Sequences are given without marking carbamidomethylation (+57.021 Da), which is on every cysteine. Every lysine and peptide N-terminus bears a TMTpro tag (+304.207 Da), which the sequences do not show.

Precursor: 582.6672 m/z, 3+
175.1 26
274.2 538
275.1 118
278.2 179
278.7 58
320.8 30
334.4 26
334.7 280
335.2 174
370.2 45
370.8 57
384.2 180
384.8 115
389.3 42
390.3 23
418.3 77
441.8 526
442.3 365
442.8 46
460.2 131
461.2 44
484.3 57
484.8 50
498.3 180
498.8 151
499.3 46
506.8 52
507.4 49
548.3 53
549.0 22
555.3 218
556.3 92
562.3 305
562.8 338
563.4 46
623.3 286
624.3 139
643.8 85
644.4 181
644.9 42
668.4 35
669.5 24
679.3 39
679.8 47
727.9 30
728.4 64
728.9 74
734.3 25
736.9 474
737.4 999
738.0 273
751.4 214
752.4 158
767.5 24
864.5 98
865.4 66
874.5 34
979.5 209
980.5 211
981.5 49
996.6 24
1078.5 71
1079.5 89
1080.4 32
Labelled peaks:
175.1	y1 +R
274.2	y2 +V
389.3	y3 +D
460.2	y4 +A
623.3	y5 +Y
751.4	y6 +Q
864.5	y7 +L
979.5	y8 +D
1078.5	y9 +V
418.3	b1 +L
555.3	b2 +H
278.2	b2++
668.4	b3 +L
334.7	b3++
767.5	b4 +V
384.2	b4++
441.8	b5++ +D
498.3	b6++ +L
562.8	b7++ +Q
644.4	b8++ +Y
736.9	b10++ +AD
734.3	y6-NH3
727.9	b10-H2O++
461.2	y4 iso1
556.3	b2 iso1
624.3	y5 iso1
865.4	y7 iso1
Likeliest peptide: LHLVDLQYADVR
Posterior probability: 0.99
PTMs: only the fixed ones
Formula: C73[13C]7H129N19[15N]2O22
Monoisotopic mass: 1744.9797 Da
Mass error: +0.1 ppm
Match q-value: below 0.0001
Measured neutral mass: 1744.980 Da

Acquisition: The biological material was derived from Streptomyces formicae. Experimental condition: material: whole-cell biomass; medium: SFM agar; time: 5 days growth. The protease used was trypsin. Note that the data were acquired on Orbitrap Eclipse with CID fragmentation. Fragments were measured at unit resolution, so match them within 0.5 m/z.